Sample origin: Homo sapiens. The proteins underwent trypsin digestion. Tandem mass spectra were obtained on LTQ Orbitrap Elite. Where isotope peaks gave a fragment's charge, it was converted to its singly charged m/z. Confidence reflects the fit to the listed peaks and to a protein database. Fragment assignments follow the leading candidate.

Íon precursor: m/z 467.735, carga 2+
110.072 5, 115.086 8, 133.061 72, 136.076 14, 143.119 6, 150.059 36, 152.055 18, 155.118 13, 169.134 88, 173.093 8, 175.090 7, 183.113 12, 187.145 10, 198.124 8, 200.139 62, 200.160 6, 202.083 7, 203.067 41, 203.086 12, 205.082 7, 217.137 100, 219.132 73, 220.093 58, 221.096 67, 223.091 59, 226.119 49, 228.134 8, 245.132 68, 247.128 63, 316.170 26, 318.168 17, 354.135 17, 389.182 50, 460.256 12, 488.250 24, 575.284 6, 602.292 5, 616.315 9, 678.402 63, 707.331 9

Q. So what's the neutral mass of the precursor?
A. Computed: 933.455 Da. Method: (m/z − 1.00728) × 2.

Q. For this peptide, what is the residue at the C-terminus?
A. Asparagine [N].

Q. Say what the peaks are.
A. y1 (133.061), immonium Y (136.076), a2 (200.139), y2-H2O (202.083), y2-NH3 (203.067), y2 (220.093), b2 (228.134), internal PQY (389.182), internal PQYV (488.250), internal PQYVS (575.284), b5 (616.315), y6 (707.331)

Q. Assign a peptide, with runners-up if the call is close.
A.
1) NLPQYVSN: good

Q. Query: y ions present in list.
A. y1, y2 and y6.

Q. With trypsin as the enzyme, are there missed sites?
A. No site was missed.

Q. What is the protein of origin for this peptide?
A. Non-POU domain-containing octamer-binding protein (NONO, Q15233), residues 154 to 161.

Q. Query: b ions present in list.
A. b2 and b5.